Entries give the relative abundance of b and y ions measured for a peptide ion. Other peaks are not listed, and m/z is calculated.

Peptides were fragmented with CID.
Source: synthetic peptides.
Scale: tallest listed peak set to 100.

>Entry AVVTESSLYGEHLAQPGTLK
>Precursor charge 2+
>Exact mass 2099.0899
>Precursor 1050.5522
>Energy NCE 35
      m/e intensity     label
-----------------------------
  361.245         2        y3
  371.229         1        b4
  418.266         2        y4
  500.271         2        b5
  515.319        70        y5
  547.304         1     y10++
  575.814         1     y11++
  587.304         2        b6
  637.307         1     b12++
  643.377         6        y6
  657.346         2     y12++
  674.336         1        b7
  693.849         1     b13++
  714.414        20        y7
  729.367         1     b14++
  757.404         1     y14++
  787.420         4        b8
  793.396         1     b15++
  800.920         8     y15++
  827.499        16        y8
  841.923         1     b16++
  865.441         5     y16++
  870.434         1     b17++
  915.965        18     y17++
  920.957         2     b18++
  950.483         5        b9
  964.557        29        y9
  965.499        25     y18++
  977.499         2     b19++
 1007.504         3       b10
 1015.034         1     y19++
 1093.600         9       y10
 1136.547         4       b11
 1150.621        53       y11
 1273.606        15       b12
 1313.685        47       y12
 1386.690        24       b13
 1426.769        11       y13
 1457.727        33       b14
 1513.801        10       y14
 1585.786       100       b15
 1600.833        11       y15
 1682.838         1       b16
 1729.875         2       y16
 1739.860         2       b17
 1840.908         3       b18
 1929.992         1       y18
 1953.992         2       b19

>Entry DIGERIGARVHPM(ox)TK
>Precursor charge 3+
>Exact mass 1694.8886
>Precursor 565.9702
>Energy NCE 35
      m/e intensity     label
-----------------------------
  198.102         1      y3++
  229.118         5        b2
  248.160         5        y2
  286.140         2        b3
  286.145         2      b5++
  315.157         1      y5++
  364.692         2      y6++
  371.198         1      b7++
  395.196         4        y3
  406.717         1      b8++
  415.182         3        b4
  442.742         2      y7++
  478.261         3      y8++
  484.767        14      b9++
  492.249        21        y4
  506.771        64      y9++
  534.301        14     b10++
  571.283         1        b5
  602.831       100     b11++
  629.308         2        y5
  641.364         9     y11++
  651.357         4     b12++
  684.367         2        b6
  705.885         2     y12++
  724.875        21     b13++
  728.376         4        y6
  734.396        18     y13++
  741.389         3        b7
  775.399        11     b14++
  812.426         1        b8
  884.477         1        y7
  955.514         1        y8
  968.527         1        b9
 1012.536         1        y9
 1067.596         1       b10

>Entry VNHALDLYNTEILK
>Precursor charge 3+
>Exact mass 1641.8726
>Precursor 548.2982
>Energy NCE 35
      m/e intensity     label
-----------------------------
  187.144         1      y3++
  211.611         1      b4++
  214.119         1        b2
  251.665         1      y4++
  260.197         4        y2
  268.153         1      b5++
  302.189         1      y5++
  325.666         5      b6++
  359.211         1      y6++
  382.208        21      b7++
  422.215         1        b4
  502.324        10        y4
  535.299         5        b5
  554.798         2      y9++
  603.371        29        y5
  611.340         1     y10++
  650.326        19        b6
  717.414       100        y6
  763.410        45        b7
  772.409         1     y13++
  880.477        26        y7
  926.473        11        b8
  993.562         1        y8
 1040.516         1        b9
 1108.589         1        y9
 1141.564         1       b10
 1221.672         1       y10
 1270.606         1       b11
 1383.690         1       b12

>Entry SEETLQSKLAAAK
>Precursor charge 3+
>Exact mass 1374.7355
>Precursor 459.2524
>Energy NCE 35
      m/e intensity     label
-----------------------------
  145.097         1      y3++
  147.113         2        y1
  180.616         1      y4++
  217.082        70        b2
  218.150         7        y2
  237.158         1      y5++
  289.187         2        y3
  301.205         1      y6++
  344.721         8      y7++
  346.124         9        b3
  360.224         6        y4
  408.751        10      y8++
  465.293        15      y9++
  473.308         7        y5
  508.767         3      b9++
  515.816       100     y10++
  544.285         2     b10++
  560.256         3        b5
  579.804         9     b11++
  580.338         9     y11++
  601.403         1        y6
  615.322         8     b12++
  644.859        11     y12++
  688.315         6        b6
  688.435         6        y7
  775.347         1        b7
  816.494         1        y8
  903.442         1        b8
  929.578         1        y9
 1016.526         1        b9
 1030.625         1       y10
 1087.563         1       b10
 1158.600         1       b11
 1159.668         1       y11

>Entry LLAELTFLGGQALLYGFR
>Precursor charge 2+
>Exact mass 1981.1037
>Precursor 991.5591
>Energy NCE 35
      m/e intensity     label
-----------------------------
  322.187         4        y2
  379.209        21        y3
  427.255         1        b4
  512.782         2      y9++
  540.339         4        b5
  541.293         1     y10++
  542.272        52        y4
  597.835         2     y11++
  641.387         7        b6
  655.356        50        y5
  671.369         1     y12++
  768.440        29        y6
  778.435         1     y14++
  788.455        19        b7
  839.477        20        y7
  842.956         6     y15++
  878.475         4     y16++
  901.539        21        b8
  935.017         6     y17++
  958.561        21        b9
  967.536        13        y8
 1015.582         2       b10
 1024.557        38        y9
 1081.579       100       y10
 1143.641        14       b11
 1194.663        47       y11
 1214.678        23       b12
 1327.762        25       b13
 1341.731        24       y12
 1440.846        29       b14
 1442.779        11       y13
 1555.863         4       y14
 1603.909        21       b15
 1660.931         4       b16
 1807.999         4       b17

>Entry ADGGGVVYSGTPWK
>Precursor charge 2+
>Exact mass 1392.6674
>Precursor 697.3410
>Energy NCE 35
      m/e intensity     label
-----------------------------
  244.093         1        b3
  301.114         1        b4
  333.192         2        y2
  358.136         3        b5
  419.708         1      y7++
  430.245        36        y3
  457.204        23        b6
  469.243         1      y8++
  518.777         1      y9++
  531.293        12        y4
  547.287         1     y10++
  556.273        24        b7
  588.314        16        y5
  661.822         1     y13++
  675.346        30        y6
  719.336        10        b8
  806.368         7        b9
  838.409        76        y7
  863.389         6       b10
  937.478       100        y8
  964.437        21       b11
 1036.546         7        y9
 1061.490         1       b12
 1093.568         5       y10
 1150.589         2       y11
 1207.611         2       y12
 1247.569         4       b13
 1322.638         1       y13

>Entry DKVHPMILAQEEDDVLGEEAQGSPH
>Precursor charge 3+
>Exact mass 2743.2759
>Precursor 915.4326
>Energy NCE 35
      m/e intensity     label
-----------------------------
  253.130         1        y2
  289.158         1      b5++
  340.162         4        y3
  343.198         1        b3
  363.164         1      y7++
  397.183        11        y4
  411.221         1      b7++
  456.196         1      y9++
  480.257         8        b4
  503.281         1      b9++
  512.738         3     y10++
  525.242         6        y5
  562.273         1     y11++
  567.310         3     b10++
  577.309         1        b5
  596.279        18        y6
  619.786         1     y12++
  631.832         8     b11++
  677.299         1     y13++
  696.353         7     b12++
  708.350         6        b6
  725.321        24        y7
  741.821         1     y14++
  753.867        18     b13++
  806.342         3     y15++
  811.380        29     b14++
  821.434        13        b7
  854.364        20        y8
  860.914       100     b15++
  870.371         6     y16++
  905.890         7     y17++
  917.456         1     b16++
  934.518         9        b8
  945.967        24     b17++
  962.432         3     y18++
 1005.555         8        b9
 1010.488        34     b18++
 1018.974         2     y19++
 1024.469        65       y10
 1075.010        34     b19++
 1084.494         1     y20++
 1110.528        34     b20++
 1123.538         9       y11
 1133.021         7     y21++
 1133.614        15       b10
 1174.557        57     b21++
 1201.550         4     y22++
 1203.068        34     b22++
 1238.565        12       y12
 1246.584        45     b23++
 1262.656         5       b11
 1295.110         5     b24++
 1353.592         6       y13
 1391.699         3       b12
 1482.634         3       y14
 1506.726         2       b13
 1611.677         2       y15
 1621.753         1       b14
 1720.821         2       b15
 1739.735         1       y16
 1810.773         1       y17
 1833.905         1       b16
 1890.927         1       b17

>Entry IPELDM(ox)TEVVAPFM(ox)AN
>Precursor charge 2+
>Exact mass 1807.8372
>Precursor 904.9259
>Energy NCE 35
      m/e intensity     label
-----------------------------
  340.187         1        b3
  351.133         2        y3
  453.271         1        b4
  498.202         1        y4
  568.298         1        b5
  595.254        87        y5
  666.292        65        y6
  715.333         1        b6
  765.360        13        y7
  816.381         1        b7
  864.428         9        y8
  945.423         9        b8
  993.471         1        y9
 1044.492        13        b9
 1094.519         1       y10
 1143.560        64       b10
 1214.597       100       b11
 1241.554         1       y11
 1311.650         1       b12
 1356.581         1       y12
 1458.719         1       b13
 1605.754         1       b14